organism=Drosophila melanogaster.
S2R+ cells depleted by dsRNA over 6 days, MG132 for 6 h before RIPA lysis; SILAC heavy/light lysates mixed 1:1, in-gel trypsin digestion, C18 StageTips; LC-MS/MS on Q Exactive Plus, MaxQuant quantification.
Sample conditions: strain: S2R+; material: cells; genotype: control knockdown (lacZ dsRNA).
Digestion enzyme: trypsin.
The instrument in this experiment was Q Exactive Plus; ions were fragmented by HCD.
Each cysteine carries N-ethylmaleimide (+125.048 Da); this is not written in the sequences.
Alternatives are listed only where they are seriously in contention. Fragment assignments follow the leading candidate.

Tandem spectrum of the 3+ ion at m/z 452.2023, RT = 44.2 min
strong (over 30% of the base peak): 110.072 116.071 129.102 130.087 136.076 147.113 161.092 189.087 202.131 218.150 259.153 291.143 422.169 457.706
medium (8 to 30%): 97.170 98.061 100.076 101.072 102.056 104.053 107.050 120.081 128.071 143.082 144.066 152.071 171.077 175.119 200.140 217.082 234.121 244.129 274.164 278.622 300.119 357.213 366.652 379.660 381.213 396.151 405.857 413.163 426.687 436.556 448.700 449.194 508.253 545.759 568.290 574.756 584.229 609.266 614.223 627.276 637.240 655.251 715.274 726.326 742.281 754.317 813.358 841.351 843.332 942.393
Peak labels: no assignments
Candidates: no reliable match